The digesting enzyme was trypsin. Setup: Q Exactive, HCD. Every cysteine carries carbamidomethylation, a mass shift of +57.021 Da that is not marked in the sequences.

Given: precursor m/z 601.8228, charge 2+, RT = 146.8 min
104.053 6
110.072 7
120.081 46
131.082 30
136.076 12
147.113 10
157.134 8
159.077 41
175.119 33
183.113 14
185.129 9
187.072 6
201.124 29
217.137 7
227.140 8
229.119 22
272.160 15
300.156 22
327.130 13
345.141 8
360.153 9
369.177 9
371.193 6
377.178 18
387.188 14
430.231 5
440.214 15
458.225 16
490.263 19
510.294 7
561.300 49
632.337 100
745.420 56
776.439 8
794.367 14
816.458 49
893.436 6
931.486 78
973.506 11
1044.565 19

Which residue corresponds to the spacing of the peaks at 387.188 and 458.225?
The gap comes to 71.037. The residue that fits is alanine (A), residue mass 71.037.

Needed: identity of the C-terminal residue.
R (arginine).

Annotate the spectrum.
y1 +R 175.12, y3 +SD 377.18, y4 +L 490.26, y5 +A 561.30, y6 +A 632.34, y7 +L 745.42, y8 +A 816.46, y9 +D 931.49, y10 +L 1044.57, b2 +SA 159.08, b3 +L 272.16, b4 +D 387.19, b5 +A 458.23, y3-NH3 360.15, b4-H2O 369.18, b5-H2O 440.21, a2 131.08, a5 430.23, AL-CO internal 157.13, LS-H2O internal 183.11, AL internal 185.13, DA internal 187.07, LS internal 201.12, LD internal 229.12, ALD internal 300.16, ALDA internal 371.19

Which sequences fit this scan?
SALDALAALSDR
Certainty: high

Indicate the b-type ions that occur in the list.
b2, b3, b4 and b5.

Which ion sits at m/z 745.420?
That peak, m/z 745.420, is y7: the last 7 residues (LAALSDR), charge 1+.

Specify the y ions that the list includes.
y1, y3, y4, y5, y6, y7, y8, y9 and y10.